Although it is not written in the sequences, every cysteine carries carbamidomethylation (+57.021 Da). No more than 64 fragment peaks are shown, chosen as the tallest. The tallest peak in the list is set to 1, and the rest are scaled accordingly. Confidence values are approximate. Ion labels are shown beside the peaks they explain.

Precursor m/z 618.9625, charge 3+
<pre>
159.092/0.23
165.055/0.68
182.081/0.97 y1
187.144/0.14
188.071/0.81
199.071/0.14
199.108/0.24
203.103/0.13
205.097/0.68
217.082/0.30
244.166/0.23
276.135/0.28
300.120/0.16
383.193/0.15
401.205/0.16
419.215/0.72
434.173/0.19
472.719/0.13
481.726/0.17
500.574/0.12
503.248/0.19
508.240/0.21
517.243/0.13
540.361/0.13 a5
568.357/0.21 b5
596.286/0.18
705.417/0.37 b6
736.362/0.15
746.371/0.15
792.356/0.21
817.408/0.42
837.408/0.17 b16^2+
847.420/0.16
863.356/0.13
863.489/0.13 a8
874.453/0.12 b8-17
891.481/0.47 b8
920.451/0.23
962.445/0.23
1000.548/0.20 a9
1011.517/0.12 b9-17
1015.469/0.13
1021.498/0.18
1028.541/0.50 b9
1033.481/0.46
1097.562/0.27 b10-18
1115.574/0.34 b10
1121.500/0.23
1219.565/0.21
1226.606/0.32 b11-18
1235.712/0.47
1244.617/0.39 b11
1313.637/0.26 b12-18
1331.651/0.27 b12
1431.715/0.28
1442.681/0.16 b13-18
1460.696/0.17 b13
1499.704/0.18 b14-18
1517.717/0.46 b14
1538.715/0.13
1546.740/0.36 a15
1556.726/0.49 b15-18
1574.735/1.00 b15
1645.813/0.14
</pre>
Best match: QIRGIHGEHSESEGGVY - toss-up / QLRGIHGEHSESEGGVY - toss-up

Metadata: Source species: Caenorhabditis elegans. Sample details: strain: syp-4::ha(ie29); gfp::cosa-1(meIs8); genotype: HA-tagged SYP-4, GFP-tagged COSA-1; material: meiotic nuclei from germline; time: young adult (48 hours after L1); medium: peptone-enriched nematode growth medium with E. coli OP50; treatment: bait: anti-HA antibody (SYP-4::HA); extract: anti-HA immunoprecipitation, in-gel digestion. Proteolysis was carried out with chymotrypsin.